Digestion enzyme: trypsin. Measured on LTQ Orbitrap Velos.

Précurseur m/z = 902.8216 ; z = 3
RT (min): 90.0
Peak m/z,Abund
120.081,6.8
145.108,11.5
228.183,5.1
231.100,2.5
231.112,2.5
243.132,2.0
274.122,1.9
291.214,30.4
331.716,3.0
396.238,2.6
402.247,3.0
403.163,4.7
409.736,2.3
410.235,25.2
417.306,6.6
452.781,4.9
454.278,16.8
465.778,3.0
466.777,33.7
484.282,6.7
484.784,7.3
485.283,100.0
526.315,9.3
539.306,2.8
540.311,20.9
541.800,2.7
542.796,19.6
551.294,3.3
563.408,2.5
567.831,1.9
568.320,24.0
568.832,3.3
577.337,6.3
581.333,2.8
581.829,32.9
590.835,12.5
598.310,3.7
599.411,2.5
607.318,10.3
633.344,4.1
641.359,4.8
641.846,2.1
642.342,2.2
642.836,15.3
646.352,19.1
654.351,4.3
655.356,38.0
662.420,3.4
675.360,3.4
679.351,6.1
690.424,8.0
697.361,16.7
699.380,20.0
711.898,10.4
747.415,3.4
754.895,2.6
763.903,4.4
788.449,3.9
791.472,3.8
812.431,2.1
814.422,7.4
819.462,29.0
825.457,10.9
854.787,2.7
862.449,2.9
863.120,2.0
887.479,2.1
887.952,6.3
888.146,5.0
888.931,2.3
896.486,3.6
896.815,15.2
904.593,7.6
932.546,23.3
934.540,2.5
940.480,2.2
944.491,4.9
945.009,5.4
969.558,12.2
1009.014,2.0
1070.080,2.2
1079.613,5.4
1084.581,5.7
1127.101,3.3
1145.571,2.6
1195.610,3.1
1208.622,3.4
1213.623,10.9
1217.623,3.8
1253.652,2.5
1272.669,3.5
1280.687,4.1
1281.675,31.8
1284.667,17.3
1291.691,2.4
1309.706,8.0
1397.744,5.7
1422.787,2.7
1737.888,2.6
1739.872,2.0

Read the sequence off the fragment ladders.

At charge 3+, a precursor m/z of 902.8216 gives a neutral mass of 2705.443 Da.

Beginning at water plus a proton (19.018), read the y ions from the C-terminus:
y1 291.214: +272.196 = K(+144.10)
y2 454.278: +163.064 = Y
y3 568.320: +114.042 = N
y4 697.361: +129.041 = E
y5 969.558: +272.197 = K(+144.10)
y6 1084.581: +115.023 = D
y7 1213.623: +129.042 = E
y8 1284.667: +71.044 = A
y9 1397.744: +113.077 = L/I
From the last y ion to the whole peptide (MH+): 1308.71 = a stretch of undetermined residues

b series, N-terminal end first, starting from the mass of a proton (1.007):
b1 417.306: +416.299 = K(+144.10) with the terminal +144.10
b2 577.337: +160.031 = C(+57.02)
b3 690.424: +113.087 = L/I
b4 819.462: +129.038 = E
b5 932.546: +113.084 = L/I
b6 1079.613: +147.067 = F
b8 1309.706: +230.093 = a gap, perhaps E + T, or M + V
b9 1422.787: +113.081 = L/I
b(n) 1737.888: +315.101 = a stretch of undetermined residues

Combined: [+144.1021]-K[+144.1021]C[+57.0215]LELF[gap 230.093]LAEDK[+144.1021]ENYK[+144.1021]. These steps give only the mass of each gap. Any L could be I.

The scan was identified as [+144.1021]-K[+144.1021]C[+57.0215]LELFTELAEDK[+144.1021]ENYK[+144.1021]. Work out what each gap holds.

TE accounts for the 230.093 gap (calc. 230.090).
The peptide's calculated mass is 2705.443 Da.

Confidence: firm, 99%
Matched peaks: 120.081 imm(F), 145.108 intact tag, 231.100 internal TE, 243.132 internal LE, 274.122 internal C[+57.0215]L, 291.214 y1, 402.247 internal K[+144.1021]E, 403.163 internal C[+57.0215]LE, 410.235 b4 2+, 417.306 b1, 454.278 y2, 466.777 b5 2+, 485.283 y5 2+, 540.311 b6 2+, 542.796 y6 2+, 551.294 y3-NH3, 568.320 y3, 577.337 b2, 581.829 b7-H2O 2+, 590.835 b7 2+, 598.310 y7-H2O 2+, 607.318 y7 2+, 642.836 y8 2+, 646.352 b8-H2O 2+, 655.356 b8 2+, 662.420 a3, 679.351 y4-H2O, 690.424 b3, 697.361 y4, 699.380 y9 2+, 711.898 b9 2+, 747.415 b10 2+, 754.895 y10-H2O 2+, 763.903 y10 2+, 791.472 a4, 814.422 y11 2+, 819.462 b4, 887.952 y12 2+, 896.815 precursor-H2O 3+, 932.546 b5, 944.491 y13 2+, 969.558 y5, 1009.014 y14 2+, 1070.080 b14 2+, 1079.613 b6, 1084.581 y6, 1127.101 b15 2+, 1145.571 y16 2+, 1195.610 y7-H2O, 1208.622 b16 2+, 1213.623 y7, 1284.667 y8, 1291.691 b8-H2O, 1309.706 b8, 1397.744 y9, 1422.787 b9, 1737.888 b12